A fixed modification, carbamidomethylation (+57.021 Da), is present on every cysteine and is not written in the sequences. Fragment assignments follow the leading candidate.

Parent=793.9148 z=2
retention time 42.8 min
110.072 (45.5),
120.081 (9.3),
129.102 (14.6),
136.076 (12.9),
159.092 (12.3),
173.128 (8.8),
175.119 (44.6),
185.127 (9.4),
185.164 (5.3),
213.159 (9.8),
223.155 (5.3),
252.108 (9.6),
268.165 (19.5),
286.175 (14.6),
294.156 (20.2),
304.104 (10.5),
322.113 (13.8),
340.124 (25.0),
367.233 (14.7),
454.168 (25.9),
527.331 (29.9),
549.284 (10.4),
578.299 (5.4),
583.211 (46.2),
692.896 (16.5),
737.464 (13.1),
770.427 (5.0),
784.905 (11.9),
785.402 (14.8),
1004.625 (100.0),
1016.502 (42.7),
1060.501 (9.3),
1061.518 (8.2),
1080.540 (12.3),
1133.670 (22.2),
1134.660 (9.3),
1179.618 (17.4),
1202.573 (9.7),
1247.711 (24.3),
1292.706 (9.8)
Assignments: y1 175.119, y5 527.331, y7 737.464, y10 1004.625, y11 1133.670, y12 1247.711, b3 340.124, b4 454.168, b5 583.211, b10 1060.501, b3-H2O 322.113, precursor-H2O²⁺ 784.905, precursor-NH3²⁺ 785.402, int HN 252.108, int PLG 268.165, int IPGV 367.233, imm H 110.072
Plausible peptides: {"DSHNEPLGPIPGVVR": 0.99}
Matched intensity: 63%; Source protein: Lipoprotein (FRAAL0083, Q0RUH4); Protein's organism: Frankia alni; Precursor neutral mass: 1585.815 Da; Residues whose order the peaks leave open: D1-H3, P6-G8, P9-I10, P11-V14

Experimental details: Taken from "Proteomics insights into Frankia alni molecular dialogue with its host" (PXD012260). Species of origin: Frankia alni ACN14a. Conditions of this sample: strain: ACN14a. The protease here was trypsin. Spectrometer: Q Exactive.